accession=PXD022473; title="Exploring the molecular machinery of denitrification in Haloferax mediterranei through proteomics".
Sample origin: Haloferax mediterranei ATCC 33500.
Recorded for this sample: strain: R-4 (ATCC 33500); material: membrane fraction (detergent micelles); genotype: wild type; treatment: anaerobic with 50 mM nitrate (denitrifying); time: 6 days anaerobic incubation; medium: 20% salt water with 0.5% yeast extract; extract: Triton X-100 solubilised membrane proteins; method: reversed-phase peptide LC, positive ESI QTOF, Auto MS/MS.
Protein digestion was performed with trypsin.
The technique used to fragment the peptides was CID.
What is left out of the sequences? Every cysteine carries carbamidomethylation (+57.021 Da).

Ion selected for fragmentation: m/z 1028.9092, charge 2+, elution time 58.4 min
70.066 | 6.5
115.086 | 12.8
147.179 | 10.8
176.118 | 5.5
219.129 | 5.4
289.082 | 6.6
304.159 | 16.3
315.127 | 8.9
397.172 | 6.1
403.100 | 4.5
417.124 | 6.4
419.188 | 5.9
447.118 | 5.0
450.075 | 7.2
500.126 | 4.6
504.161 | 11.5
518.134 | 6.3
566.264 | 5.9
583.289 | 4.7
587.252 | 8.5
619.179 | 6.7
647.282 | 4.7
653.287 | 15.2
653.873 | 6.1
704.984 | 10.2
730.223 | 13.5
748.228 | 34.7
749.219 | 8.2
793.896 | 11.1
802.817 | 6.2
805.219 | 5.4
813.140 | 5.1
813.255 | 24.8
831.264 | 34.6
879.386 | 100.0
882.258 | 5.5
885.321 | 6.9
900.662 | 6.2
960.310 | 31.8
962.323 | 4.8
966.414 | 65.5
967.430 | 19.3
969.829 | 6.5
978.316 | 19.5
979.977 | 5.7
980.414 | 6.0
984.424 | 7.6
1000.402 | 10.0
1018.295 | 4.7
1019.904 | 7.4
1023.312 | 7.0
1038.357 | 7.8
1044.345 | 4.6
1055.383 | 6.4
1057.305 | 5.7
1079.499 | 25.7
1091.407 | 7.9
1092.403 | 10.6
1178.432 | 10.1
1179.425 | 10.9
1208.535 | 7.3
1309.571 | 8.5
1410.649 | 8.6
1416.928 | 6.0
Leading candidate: [+42.0106]-SDGDDDTTELSPESFDER (99%)
Modifications: acetylation on the N-terminus
Molecular formula: C82H121N21O41
Mass error: +0.5 ppm
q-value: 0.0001
Source protein: HEAT repeat domain-containing protein (HFX_1018, I3R3C6)
Species: Haloferax mediterranei
Explained peaks: y7+ at 879.386, y8+ at 966.414, b7+ at 748.228, b8-H2O+ at 831.264, b9-H2O+ at 960.310, y9+ at 1079.499, b9+ at 978.316, y2+ at 304.159, y5+ at 653.287, b7-H2O+ at 730.223, b11+ isotope at 1179.425, b10+ isotope at 1092.403, b11+ at 1178.432, y12+ at 1410.649, y11+ at 1309.571, b10+ at 1091.407, p-H2O++ at 1019.904, y10+ at 1208.535, imm P at 70.066, b4+ at 417.124, y3+ at 419.188, y4+ at 566.264